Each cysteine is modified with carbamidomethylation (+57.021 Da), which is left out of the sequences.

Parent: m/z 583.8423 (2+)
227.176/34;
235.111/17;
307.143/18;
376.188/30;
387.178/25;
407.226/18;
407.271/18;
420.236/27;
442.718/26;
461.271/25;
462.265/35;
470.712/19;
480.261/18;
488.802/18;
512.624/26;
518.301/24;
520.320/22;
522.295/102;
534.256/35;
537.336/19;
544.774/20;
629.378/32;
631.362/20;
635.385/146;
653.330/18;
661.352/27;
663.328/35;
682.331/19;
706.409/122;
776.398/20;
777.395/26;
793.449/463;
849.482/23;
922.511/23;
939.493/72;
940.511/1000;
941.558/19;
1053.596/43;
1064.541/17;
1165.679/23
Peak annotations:
407.271 y3 +FIK
522.295 y4 +D
635.385 y5 +L
706.409 y6 +A
793.449 y7 +S
940.511 y8 +F
1053.596 y9 +I
227.176 b2 +LI
461.271 b4 +FS
922.511 y8-H2O
518.301 y9-H2O(2+)
376.188 LDF internal
Call: LIFSALDFIK
Est. probability: 99%
Runners-up: nothing close
PTMs: none | Precursor error: -4.0 ppm | Backbone bonds with an ion: 7 of 9 | Protein match: Cyclic GMP-AMP phosphodiesterase SMPDL3A (SMPDL3A, Q3ZC91) | Protein positions: 84-93 | Organism: Bos taurus | Stretches of unproven order: F8-K10

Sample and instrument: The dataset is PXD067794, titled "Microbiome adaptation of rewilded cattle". Biological source: Bos taurus. Recorded for this sample: material: feces; setting: rewilded free-ranging herd, forest and coastal foraging; extract: microbial cell protein, in-gel tryptic digest. Digest: trypsin. Instrument of acquisition: timsTOF Pro.